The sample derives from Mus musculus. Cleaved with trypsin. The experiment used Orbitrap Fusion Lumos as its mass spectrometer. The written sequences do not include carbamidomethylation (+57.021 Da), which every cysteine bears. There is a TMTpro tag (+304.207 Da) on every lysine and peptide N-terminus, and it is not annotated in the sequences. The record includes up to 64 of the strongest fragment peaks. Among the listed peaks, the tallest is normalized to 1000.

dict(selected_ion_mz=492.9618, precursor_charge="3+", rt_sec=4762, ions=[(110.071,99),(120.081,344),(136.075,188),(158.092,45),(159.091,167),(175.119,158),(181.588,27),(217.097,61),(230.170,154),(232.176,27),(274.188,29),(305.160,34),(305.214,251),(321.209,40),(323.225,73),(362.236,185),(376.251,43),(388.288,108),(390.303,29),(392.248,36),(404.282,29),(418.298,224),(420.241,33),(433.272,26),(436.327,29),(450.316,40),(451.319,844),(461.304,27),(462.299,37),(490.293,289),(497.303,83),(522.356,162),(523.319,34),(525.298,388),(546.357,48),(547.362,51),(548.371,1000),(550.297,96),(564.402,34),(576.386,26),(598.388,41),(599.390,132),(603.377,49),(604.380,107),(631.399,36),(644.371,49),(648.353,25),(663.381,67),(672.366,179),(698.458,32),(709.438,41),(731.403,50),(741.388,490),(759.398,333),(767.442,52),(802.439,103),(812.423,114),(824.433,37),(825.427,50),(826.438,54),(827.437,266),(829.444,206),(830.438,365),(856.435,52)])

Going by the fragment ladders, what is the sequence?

Precursor neutral mass is 1475.864 Da (m/z 492.9618, charge state 3+).

Beginning at a proton (1.007), read the b ions from the N-terminus:
b1 362.236: +361.229 = G with the terminal +304.21
b2 525.298: +163.062 = Y
b3 672.366: +147.068 = F
b4 759.398: +87.032 = S
b5 830.438: +71.040 = A
Final b -> MH+ less water: 628.42 = an open gap

So far the sequence reads GYFSA<628.42>, with masses in place of the unread parts.

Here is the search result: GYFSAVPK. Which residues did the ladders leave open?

- VPK(tmtpro): calculated 628.423, observed 628.42
Its calculated mass is 1475.863 Da, and the precursor gives 1475.864.

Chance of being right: 99%
Peaks accounted for:
451.319,y1 +K
548.371,y2 +P
362.236,b1 +G
525.298,b2 +Y
672.366,b3 +F
759.398,b4 +S
830.438,b5 +A
741.388,b4-H2O
812.423,b5-H2O
497.303,a2
644.371,a3
731.403,a4
802.439,a5
120.081,Imm-F
136.075,Imm-Y
305.214,whole tag